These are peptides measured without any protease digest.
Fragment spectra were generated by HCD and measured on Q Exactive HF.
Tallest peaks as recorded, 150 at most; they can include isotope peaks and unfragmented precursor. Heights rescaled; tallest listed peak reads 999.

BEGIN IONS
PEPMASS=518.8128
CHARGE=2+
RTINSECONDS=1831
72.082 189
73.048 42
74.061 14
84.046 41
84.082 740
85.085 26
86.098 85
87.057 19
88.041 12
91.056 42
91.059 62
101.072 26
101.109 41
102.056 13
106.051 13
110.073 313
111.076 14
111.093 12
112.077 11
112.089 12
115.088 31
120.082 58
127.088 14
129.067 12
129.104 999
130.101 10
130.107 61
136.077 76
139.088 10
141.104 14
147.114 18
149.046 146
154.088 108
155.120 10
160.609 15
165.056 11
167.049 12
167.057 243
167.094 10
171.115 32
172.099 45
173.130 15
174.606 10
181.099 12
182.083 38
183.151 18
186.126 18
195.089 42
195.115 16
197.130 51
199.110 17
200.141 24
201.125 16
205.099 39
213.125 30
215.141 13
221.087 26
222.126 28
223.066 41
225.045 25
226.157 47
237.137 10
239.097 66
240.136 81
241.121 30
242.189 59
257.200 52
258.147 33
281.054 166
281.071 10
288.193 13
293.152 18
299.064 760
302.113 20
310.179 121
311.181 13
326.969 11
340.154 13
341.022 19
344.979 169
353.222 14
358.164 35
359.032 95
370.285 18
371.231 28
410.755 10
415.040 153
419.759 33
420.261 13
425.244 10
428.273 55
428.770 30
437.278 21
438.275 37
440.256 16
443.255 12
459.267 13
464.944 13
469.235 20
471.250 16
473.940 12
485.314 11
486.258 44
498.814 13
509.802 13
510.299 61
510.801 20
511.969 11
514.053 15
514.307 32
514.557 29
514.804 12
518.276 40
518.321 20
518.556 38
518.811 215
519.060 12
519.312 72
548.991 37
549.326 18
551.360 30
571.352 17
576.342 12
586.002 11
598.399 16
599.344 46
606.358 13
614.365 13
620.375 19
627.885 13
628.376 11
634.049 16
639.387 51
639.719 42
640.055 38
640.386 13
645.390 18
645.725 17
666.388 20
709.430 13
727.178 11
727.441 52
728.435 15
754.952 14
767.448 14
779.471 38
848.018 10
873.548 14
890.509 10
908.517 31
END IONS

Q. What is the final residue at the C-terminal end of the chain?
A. Residue: tyrosine (Y).

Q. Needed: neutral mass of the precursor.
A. That works out to 1035.611 Da: (m/z − 1.00728) × 2.

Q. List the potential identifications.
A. {"KEIDIKKY": 0.99}

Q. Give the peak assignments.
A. 182.08 [y1] | 310.18 [y2] | 438.28 [y3] | 551.36 [y4] | 666.39 [y5] | 779.47 [y6] | 908.52 [y7] | 258.15 [b2] | 371.23 [b3] | 486.26 [b4] | 599.34 [b5] | 727.44 [b6] | 428.27 [b7++] | 293.15 [y2-NH3] | 420.26 [y3-H2O] | 890.51 [y7-H2O] | 240.14 [b2-H2O] | 241.12 [b2-NH3] | 353.22 [b3-H2O] | 469.24 [b4-NH3] | 709.43 [b6-H2O] | 419.76 [b7-NH3++] | 101.11 [a1] | 571.35 [a5] | 509.80 [parent-H2O++] | 510.30 [parent-NH3++] | 518.81 [parent++] | 84.05 [immonium E-H2O] | 84.08 [immonium K-NH3] | 86.10 [immonium L/I] | 88.04 [immonium D] | 102.06 [immonium E] | 136.08 [immonium Y] | 85.09 [immonium K-NH3 isotope] | 311.18 [y2 isotope] | 428.77 [b7++ isotope] | 510.80 [parent-NH3++ isotope] | 519.31 [parent++ isotope] | 728.44 [b6 isotope]